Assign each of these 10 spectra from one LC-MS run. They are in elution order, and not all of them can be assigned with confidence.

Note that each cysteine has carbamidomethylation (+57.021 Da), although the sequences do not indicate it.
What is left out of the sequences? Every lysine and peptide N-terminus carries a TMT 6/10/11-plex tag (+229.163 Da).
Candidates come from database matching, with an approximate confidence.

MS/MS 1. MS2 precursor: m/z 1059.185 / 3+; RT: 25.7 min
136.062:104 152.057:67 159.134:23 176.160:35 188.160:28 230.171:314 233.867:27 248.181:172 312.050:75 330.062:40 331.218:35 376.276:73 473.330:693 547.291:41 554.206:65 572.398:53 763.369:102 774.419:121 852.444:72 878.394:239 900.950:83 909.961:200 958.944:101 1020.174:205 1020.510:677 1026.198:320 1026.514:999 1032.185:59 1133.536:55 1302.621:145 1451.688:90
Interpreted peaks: y1 +K 376.28, y2 +P 473.33, y3 +V 572.40, b1 +T 331.22, b3 +SE 547.29, b5 +TD 763.37, b6 +D 878.39, b11++ 774.42, b14++ +SS(ph)D 958.94, b13-H3PO4++ 852.44, b14-H3PO4++ 909.96, b21-H3PO4++ 1302.62, prec-H3PO4+++ 1026.20, cleaved tag 230.17
Ranked matches: {"TSETDDGVVGKSS(ph)DGEDEQQVPK isolated at M+1": "50%", "TSETDDGVVGKS(ph)SDGEDEQQVPK isolated at M+1": "45%"}

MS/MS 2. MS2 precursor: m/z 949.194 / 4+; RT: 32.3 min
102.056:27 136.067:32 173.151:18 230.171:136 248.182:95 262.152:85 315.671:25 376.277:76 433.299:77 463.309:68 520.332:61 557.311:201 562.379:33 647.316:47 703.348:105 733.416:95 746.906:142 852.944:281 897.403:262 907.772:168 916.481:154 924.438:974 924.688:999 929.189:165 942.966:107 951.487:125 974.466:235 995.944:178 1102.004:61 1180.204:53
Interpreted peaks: y1 +K 376.28, y2 +S 463.31, y3 +V 562.38, y11++ 746.91, y13++ +PD 852.94, b5 703.35, b8 +VGD 974.47, b10++ +YR 647.32, b14++ 897.40, y15-H3PO4++ 951.49, b16-H3PO4++ 995.94, prec-H3PO4++++ 924.44, Imm-E 102.06, cleaved tag 230.17, prec-H3PO4++++ 13C 924.69
Ranked matches: {"TAEGDVGDYRCPQDQS(ph)PDRVGTEMEQVSK isolated at M+1": "90%"}
Modifications: phosphorylation on S16; Calculated mass: 3791.7174 Da

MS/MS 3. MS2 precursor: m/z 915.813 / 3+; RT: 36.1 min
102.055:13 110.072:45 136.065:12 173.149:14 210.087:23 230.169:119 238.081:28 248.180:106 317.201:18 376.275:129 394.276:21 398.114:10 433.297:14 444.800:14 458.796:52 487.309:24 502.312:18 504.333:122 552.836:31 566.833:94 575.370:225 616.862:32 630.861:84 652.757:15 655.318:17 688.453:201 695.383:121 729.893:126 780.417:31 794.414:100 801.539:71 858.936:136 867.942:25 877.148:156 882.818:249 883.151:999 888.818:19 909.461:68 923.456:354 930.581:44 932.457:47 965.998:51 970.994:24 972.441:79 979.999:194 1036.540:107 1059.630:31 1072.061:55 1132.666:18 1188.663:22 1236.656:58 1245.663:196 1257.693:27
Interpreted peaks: y1 +K 376.28, y2 +Q 504.33, y3 +A 575.37, y4 +L 688.45, y5 +I 801.54, y6 +E 930.58, y7 +E 1059.63, y8 +E 1188.66, b1 +S 317.20, b3++ +LK 394.28, b4++ +E 458.80, b5++ +S 502.31, b6 +E 1132.67, b6++ 566.83, b7++ +Q 630.86, b8++ +E 695.38, b12++ 972.44, y2-NH3 487.31, y9-H3PO4 1257.69, b9-H3PO4++ 729.89, b10-H3PO4++ 794.41, b11-H3PO4++ 858.94, b12-H3PO4++ 923.46, b13-H3PO4++ 980.00, b14-H3PO4++ 1036.54, b15-H3PO4++ 1072.06, prec-H3PO4+++ 882.82, Imm-E 102.06, cleaved tag 230.17, prec-H3PO4+++ 13C 883.15
Ranked matches: {"SLKESEQES(ph)EEEILAQK isolated at M+1": "99%"}
Modifications: phosphorylation on S9; Calculated mass: 2743.4137 Da

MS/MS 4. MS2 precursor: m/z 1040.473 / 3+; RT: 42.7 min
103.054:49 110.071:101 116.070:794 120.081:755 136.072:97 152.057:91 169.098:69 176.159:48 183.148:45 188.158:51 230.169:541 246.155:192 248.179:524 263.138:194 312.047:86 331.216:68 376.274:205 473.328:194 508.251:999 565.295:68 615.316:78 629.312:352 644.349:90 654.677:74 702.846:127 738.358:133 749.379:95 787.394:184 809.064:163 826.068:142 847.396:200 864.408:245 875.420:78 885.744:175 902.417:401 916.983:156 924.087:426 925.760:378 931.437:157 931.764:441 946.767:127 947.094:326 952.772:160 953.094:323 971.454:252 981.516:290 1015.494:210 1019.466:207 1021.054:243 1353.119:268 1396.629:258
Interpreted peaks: y1 +P 116.07, y2 +F 263.14, b3 +ERE 644.35, b6 +QQD 1015.49, b6++ 508.25, b8++ +LE 629.31, b9++ +F 702.85, b10++ +A 738.36, b11++ +K 916.98, b12++ +E 981.52, a1 331.22, Imm-F 120.08, cleaved tag 230.17
Ranked matches: {"EREQQDLEFAKEM(ox)AEDDDDSFP isolated at M+1": "90%"}
Modifications: oxidation on M13; Calculated mass: 3117.4126 Da

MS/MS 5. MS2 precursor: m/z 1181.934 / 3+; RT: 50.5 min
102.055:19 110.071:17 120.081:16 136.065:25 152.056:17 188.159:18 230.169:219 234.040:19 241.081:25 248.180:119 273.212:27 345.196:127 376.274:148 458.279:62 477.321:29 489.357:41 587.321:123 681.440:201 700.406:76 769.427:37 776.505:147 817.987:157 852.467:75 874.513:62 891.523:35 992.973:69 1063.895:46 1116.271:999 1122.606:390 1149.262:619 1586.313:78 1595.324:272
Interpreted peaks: y1 +K 376.27, y2 +L 489.36, y5 +SSL 776.51, y6 +D 891.52, y8++ +LK 681.44, y11++ +TGD 817.99, b1 +D 345.20, b2 +I 458.28, b3 +E 587.32, b4 +I 700.41, b5-H3PO4 769.43, Imm-E 102.06, cleaved tag 230.17
Ranked matches: {"DIEIS(ph)T(ph)EEEKDTGDLKDSSLLK isolated at M+2": "80%", "DIEIS(ph)TEEEKDT(ph)GDLKDSSLLK isolated at M+2": "10%"}

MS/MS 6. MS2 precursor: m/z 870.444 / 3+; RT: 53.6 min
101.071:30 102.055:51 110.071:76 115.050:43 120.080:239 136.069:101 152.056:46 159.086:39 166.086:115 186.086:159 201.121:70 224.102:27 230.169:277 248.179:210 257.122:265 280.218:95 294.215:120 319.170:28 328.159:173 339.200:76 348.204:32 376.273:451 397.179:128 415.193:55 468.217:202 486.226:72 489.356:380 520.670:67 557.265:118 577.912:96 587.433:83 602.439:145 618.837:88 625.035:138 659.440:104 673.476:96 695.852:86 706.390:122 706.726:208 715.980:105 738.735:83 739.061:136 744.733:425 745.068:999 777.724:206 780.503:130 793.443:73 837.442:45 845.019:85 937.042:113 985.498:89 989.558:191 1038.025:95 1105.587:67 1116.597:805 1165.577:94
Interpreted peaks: y1 +F 166.09, b1 +K 587.43, b1++ 294.22, b4++ +PIK 577.91, b5++ +Y 659.44, b6++ +L 715.98, b7++ +E 780.50, b8++ +E 845.02, b13++ 1165.58, b10-H3PO4++ 937.04, b13-H3PO4++ 1116.60, prec-H3PO4+++ 837.44, Imm-E 102.06, Imm-F 120.08, cleaved tag 230.17
Ranked matches: {"KPIKYLEES(ph)DEDDLF isolated at M+1": "99%"}
Modifications: phosphorylation on S9; Calculated mass: 2607.3330 Da

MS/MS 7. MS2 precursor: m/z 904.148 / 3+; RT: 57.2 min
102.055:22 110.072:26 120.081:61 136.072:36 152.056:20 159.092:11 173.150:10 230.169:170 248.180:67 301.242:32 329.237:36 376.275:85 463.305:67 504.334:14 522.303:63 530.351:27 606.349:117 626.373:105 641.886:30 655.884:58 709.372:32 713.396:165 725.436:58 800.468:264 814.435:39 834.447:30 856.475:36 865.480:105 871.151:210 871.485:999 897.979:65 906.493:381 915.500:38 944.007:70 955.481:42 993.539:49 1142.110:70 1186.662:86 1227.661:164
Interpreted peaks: y1 +K 376.28, y2 +S 463.31, y3 +Y 626.37, y4 +V 725.44, y8 1186.66, y14++ 955.48, b1 +V 329.24, b6 800.47, b8++ +SR 522.30, y14-H3PO4++ 906.49, y19-H3PO4++ 1142.11, b10-H3PO4++ 606.35, b11-H3PO4++ 655.88, b12-H3PO4++ 713.40, b16-H3PO4++ 944.01, b17-H3PO4++ 993.54, a1 301.24, prec-H3PO4+++ 871.15, Imm-F 120.08, cleaved tag 230.17, prec-H3PO4+++ 13C 871.49
Ranked matches: {"VGSVLDSRVS(ph)VDSNLFVYSK isolated at M+1": "95%"}
Modifications: phosphorylation on S10; Calculated mass: 2708.4192 Da

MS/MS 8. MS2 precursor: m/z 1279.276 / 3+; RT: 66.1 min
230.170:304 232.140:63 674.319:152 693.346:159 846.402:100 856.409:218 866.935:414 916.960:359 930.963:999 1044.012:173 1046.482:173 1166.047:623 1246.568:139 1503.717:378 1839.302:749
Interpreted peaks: y2 +GR 232.14, y5 +FWQ 693.35, y6 +Y 856.41, y11 1503.72, b4 674.32, b6 +AT 846.40, b8 +AE 1046.48, b10 +AE 1246.57, b12++ +EK 866.94, b13++ +Q 930.96, b15++ +PE 1044.01, b17++ +ED 1166.05, cleaved tag 230.17
Ranked matches: {"EGEEATAEAEEKQPEEDFQCIVYFWQGR isolated at M+2": "90%"}
Modifications: only the fixed ones; Calculated mass: 3832.7932 Da

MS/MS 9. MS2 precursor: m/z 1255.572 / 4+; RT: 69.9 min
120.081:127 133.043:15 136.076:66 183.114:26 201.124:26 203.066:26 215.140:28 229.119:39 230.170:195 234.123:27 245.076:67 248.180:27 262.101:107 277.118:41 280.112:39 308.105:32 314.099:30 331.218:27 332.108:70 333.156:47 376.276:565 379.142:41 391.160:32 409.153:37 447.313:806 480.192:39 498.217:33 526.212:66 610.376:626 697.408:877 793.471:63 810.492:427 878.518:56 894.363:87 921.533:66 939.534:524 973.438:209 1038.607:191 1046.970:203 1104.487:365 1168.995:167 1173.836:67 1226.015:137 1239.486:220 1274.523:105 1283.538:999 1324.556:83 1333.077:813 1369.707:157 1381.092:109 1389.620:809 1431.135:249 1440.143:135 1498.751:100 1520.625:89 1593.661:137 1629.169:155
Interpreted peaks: y1 +K 376.28, y2 +A 447.31, y3 +Y 610.38, y4 +S 697.41, y5 +L 810.49, y6 +E 939.53, y7 +V 1038.61, y10 +SDE 1369.71, y11 +E 1498.75, b1 +T 331.22, b5 894.36, b8 +TED 1239.49, b12++ 973.44, b13++ +F 1046.97, b14++ +D 1104.49, b15++ +E 1169.00, b17++ +ND 1283.54, b18++ +V 1333.08, b19++ +I 1389.62, b20++ +T 1440.14, y5-NH3 793.47, y6-H2O 921.53, b18-NH3++ 1324.56, b19-NH3++ 1381.09, b20-H2O++ 1431.14, internal LS-H2O 183.11, internal LS 201.12, internal SD 203.07, internal IT 215.14, internal EV 229.12, internal ED 245.08, internal FE 277.12, internal CF-CO 280.11, internal CF 308.11, internal ESD-H2O 314.10, internal ESD 332.11, internal FAN 333.16, internal CFA 379.14, internal NFE 391.16, internal TCF 409.15, internal TCFA 480.19, Imm-F 120.08, Imm-C(cam) 133.04, Imm-Y 136.08, cleaved tag 230.17
Ranked matches: {"TCNCETEDYGEKFDENDVITCFANFESDEVELSYAK isolated at M+3": "80%", "TCNCETEDYGEKFDENDVITCFAN(deam)FESDEVELSYAK isolated at M+2": "20%"}

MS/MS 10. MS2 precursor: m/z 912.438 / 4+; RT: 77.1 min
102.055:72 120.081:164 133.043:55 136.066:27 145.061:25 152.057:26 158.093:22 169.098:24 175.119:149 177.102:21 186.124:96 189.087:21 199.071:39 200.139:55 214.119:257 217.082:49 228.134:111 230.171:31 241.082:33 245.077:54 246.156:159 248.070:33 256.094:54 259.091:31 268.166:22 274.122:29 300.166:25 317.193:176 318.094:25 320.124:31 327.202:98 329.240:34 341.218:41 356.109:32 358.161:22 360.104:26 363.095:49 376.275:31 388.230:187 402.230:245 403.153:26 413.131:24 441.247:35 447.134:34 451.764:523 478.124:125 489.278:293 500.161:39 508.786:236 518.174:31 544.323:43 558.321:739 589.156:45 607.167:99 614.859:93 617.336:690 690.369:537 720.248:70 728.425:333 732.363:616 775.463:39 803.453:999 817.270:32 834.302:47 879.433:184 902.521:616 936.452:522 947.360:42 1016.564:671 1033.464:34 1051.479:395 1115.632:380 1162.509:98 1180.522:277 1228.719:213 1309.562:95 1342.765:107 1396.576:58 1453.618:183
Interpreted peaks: y1 +R 175.12, y2 +A 246.16, y3 +A 317.19, y4 +A 388.23, y5 +T 489.28, y7 +GA 617.34, y8 +D 732.36, y9 +F 879.43, y10 +G 936.45, y11 +D 1051.48, y12 +E 1180.52, y13 +E 1309.56, y15 +GS 1453.62, b1 +V 329.24, y1-NH3 158.09, y3-NH3 300.17, y11-H2O 1033.46, y12-H2O 1162.51, internal AAA 214.12, internal SDD 318.09, internal DGF 320.12, internal LVN 327.20, internal LNI 341.22, internal DEL 358.16, internal DDE 360.10, internal CSD 363.10, internal NVLN 441.25, internal SDDE 447.13, internal CSDD 478.12, Imm-E 102.06, Imm-F 120.08, Imm-C(cam) 133.04, cleaved tag 230.17
Ranked matches: {"VTEM(ox)LVNVLNICSDDELGSEEDGFDGATAAAR isolated at M+3": "70%", "VTEM(ox)LVNVLN(deam)ICSDDELGSEEDGFDGATAAAR isolated at M+2": "10%", "VTEM(ox)LVN(deam)VLNICSDDELGSEEDGFDGATAAAR isolated at M+2": "10%"}

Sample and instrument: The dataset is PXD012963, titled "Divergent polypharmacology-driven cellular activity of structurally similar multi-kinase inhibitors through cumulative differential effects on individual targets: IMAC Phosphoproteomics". The sample is from Homo sapiens. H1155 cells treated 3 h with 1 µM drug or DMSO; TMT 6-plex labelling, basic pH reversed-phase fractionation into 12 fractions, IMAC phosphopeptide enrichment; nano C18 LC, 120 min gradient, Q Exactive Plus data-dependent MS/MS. Conditions of this sample: strain: NCI-H1155; material: cells; health: lung cancer cell line; dose: 1 µM; time: 3 h; extract: IMAC phosphopeptide enrichment; tmt channels: DMSO vehicle, foretinib, cabozantinib (duplicates each). The protease used was trypsin.